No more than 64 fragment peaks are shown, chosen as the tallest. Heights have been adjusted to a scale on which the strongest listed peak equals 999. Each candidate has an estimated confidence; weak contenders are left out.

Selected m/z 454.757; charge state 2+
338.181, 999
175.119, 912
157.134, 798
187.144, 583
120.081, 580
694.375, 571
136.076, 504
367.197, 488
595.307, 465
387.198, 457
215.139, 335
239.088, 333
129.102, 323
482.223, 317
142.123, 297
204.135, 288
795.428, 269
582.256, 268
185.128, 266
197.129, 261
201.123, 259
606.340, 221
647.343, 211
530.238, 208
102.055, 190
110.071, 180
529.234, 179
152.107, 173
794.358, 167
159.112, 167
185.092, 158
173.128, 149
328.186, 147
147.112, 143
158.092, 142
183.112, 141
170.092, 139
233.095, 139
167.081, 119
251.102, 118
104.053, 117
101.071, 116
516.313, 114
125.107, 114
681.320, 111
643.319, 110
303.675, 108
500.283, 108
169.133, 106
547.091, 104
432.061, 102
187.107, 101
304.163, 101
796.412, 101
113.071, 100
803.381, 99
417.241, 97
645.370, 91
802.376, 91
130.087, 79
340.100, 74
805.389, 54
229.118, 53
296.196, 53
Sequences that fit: {"LTVLDYGK": 0.99}
Chemical formula: C42H69N9O13
Monoisotopic mass: 907.5015 Da
Observed mass: 907.499 Da
Order not shown by the fragments: none
What each peak is: y1-H2O at 129.102, y1-NH3 at 130.087, Y immonium at 136.076, y1 at 147.112, y2-NH3 at 187.107, a2 at 187.144, b2-H2O at 197.129, y2 at 204.135, b2 at 215.139, b3-H2O at 296.196, VLD internal at 328.186, y3 at 367.197, y4 at 482.223, y5 at 595.307, y6 at 694.375, y7 at 795.428

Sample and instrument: Peptides were generated by digestion with trypsin. How were the spectra acquired? On Q Exactive HF, using HCD.